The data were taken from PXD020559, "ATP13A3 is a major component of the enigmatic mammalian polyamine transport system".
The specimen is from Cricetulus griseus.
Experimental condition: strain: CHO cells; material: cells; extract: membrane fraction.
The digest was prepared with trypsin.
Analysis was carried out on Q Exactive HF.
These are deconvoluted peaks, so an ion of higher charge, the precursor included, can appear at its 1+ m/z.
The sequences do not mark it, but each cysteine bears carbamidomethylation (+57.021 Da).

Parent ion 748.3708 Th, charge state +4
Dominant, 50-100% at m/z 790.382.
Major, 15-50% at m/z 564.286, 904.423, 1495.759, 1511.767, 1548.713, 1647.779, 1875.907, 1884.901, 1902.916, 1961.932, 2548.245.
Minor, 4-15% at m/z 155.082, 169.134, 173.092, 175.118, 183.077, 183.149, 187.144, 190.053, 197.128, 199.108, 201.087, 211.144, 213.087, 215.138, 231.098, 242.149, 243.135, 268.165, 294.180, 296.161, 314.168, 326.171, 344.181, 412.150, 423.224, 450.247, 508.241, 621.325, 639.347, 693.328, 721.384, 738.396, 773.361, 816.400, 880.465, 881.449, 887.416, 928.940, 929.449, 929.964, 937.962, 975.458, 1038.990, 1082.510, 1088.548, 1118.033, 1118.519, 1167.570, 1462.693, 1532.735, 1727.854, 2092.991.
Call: EAIETIVAAMSNLVPPVELANPENQFR plus a calcium ion in place of two protons (+37.947 Da), site not determined
Est. probability: 0.90
Alternatives: none in contention
Observed mass: 2989.454 Da
Fragment matches:
175.118: y1
450.247: y3
564.286: y4
693.328: y5
790.382: y6
904.423: y7
975.458: y8
1088.548: y9
1548.713: y13
1647.779: y14
937.962: y16(2+)
1961.932: y17
2092.991: y18
1082.510: y19(2+)
1118.033: y20(2+)
1167.570: y21(2+)
2548.245: y23
201.087: b2
314.168: b3
1902.916: b18
773.361: y6-NH3
928.940: y16-H2O(2+)
929.449: y16-NH3(2+)
183.077: b2-H2O
296.161: b3-H2O
738.396: b7-H2O
880.465: b9-H2O
1884.901: b18-H2O
173.092: a2
169.134: internal-VP-CO
187.144: internal-TI-CO
197.128: internal-VP
213.087: internal-ET-H2O
215.138: internal-TI
231.098: internal-ET
242.149: internal-VAA
243.135: internal-IE
294.180: internal-VPP
326.171: internal-IET-H2O
344.181: internal-IET